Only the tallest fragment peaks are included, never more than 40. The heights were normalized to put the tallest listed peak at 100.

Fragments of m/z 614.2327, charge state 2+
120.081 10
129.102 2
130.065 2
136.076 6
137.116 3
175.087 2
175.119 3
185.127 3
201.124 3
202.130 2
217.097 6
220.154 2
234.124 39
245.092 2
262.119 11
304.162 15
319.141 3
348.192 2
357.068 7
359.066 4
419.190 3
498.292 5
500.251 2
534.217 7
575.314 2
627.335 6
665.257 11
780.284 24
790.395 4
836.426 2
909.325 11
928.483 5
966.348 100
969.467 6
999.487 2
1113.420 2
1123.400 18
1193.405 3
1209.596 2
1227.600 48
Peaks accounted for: y1 at 175.12, y2 at 304.16, y3 at 419.19, y4 at 534.22, y5 at 665.26, y6 at 780.28, y7 at 909.33, y8 at 966.35, y9 at 1113.42, b2 at 262.12, b3 at 319.14, b2-NH3 at 245.09, a2 at 234.12, immonium F at 120.08
Interpretation: NFGEDMDDER
Confidence: 99%
Alternatives: none
Modifications: none
Elemental formula: C48H70N14O22S
Calculated monoisotopic mass: 1226.4510 Da
Explained intensity: 62%
Cleavages seen: 9 of 9
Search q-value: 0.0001
Residues the ladder does not order: none

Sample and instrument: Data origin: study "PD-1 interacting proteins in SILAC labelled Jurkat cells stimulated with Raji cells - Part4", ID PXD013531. Origin (species): Homo sapiens. Recorded for this sample: strain: Jurkat T cells with heavy-labelled Raji B cells; material: PD-1-OST affinity-purified complexes from cell lysate; extract: Strep-Tactin affinity purification. Protein digestion was performed with trypsin. The peptides were measured on Orbitrap Fusion Lumos. Fragment peaks have been charge-reduced to 1+ wherever their charge could be determined.